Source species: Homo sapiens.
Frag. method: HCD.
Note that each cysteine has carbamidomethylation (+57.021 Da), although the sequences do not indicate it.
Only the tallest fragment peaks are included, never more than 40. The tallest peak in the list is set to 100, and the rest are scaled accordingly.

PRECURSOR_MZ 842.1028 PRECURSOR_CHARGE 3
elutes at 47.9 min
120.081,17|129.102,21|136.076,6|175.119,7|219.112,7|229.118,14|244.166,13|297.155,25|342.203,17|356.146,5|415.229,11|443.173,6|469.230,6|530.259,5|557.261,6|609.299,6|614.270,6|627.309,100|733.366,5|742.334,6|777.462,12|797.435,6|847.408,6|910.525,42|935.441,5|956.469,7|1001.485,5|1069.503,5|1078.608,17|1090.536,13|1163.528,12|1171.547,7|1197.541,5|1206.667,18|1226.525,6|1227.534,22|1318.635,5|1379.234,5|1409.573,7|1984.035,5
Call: KLISPEELPAQFGGTLTDPDGNPK, fairly high
Modifications: none
Monoisotopic mass: 2523.2857 Da
Precursor error: +0.4 ppm
Intensity explained: 65%
Bonds covered: 11 of 23
From protein: SEC14-like protein 3 (SEC14L3, Q9UDX4)
Position in protein: 230-253
Organism: Homo sapiens
Neutral mass: 2523.287 Da
Explained peaks: 627.309 y6, 910.525 b8, 297.155 PAQ internal, 129.102 y1-H2O, 1206.667 b11, 1078.608 b10, 120.081 imm F, 244.166 y2, 415.229 y4, 956.469 y9, 1171.547 y12, 742.334 y7, 609.299 y6-H2O, 469.230 PEEL internal, 443.173 SPEE internal, 797.435 b7, 356.146 PEE internal, 1318.635 y13, 530.259 y5